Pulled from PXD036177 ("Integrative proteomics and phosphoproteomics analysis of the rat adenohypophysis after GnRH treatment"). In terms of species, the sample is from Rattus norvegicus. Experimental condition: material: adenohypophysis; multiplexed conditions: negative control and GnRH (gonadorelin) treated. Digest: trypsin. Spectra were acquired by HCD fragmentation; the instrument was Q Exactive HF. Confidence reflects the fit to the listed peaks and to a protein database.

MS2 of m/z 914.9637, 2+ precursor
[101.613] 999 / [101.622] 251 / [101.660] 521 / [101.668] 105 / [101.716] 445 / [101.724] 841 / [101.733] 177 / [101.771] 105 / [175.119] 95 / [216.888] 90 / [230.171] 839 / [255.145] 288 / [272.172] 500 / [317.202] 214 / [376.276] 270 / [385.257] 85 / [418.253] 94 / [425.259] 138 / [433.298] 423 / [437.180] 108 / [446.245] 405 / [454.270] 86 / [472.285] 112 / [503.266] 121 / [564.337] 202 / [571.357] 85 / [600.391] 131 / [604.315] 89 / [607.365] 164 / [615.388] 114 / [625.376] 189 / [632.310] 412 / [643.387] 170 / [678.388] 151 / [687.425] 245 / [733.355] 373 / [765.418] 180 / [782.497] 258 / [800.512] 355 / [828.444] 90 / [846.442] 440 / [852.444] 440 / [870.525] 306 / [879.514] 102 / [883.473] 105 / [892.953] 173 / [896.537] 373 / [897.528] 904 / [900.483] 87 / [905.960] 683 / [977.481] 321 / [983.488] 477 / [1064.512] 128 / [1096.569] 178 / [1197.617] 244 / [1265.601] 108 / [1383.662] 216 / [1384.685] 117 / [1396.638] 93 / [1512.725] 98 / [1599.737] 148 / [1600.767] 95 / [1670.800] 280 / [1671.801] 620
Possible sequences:
1) (+229.16)-SEGETIMSSNMGK(+229.16), high, 99%
PTMs: a TMT 6/10/11-plex tag on the N-terminus and a TMT 6/10/11-plex tag on K13
Elemental formula: C69[13C]8H131N17[15N]2O27S2
Precursor error: +0.9 ppm
Intensity explained: 40%
From protein: Coatomer subunit delta (Arcn1, Q66H80)
Residues: 244-256
Annotated peaks:
tag ion	230.171
precursor-18(2+)	905.960
y7	983.488
y6	852.444
b6	846.442
y2	433.298
b4	632.310
b2	446.245
b5	733.355
b7	977.481
y1	376.276
y9	1197.617
b1	317.202
y3	564.337
y5	765.418
y8	1096.569
y4	678.388
b8	1064.512
b3	503.266
y12	1512.725
a2	418.253
b11	1396.638
a4	604.315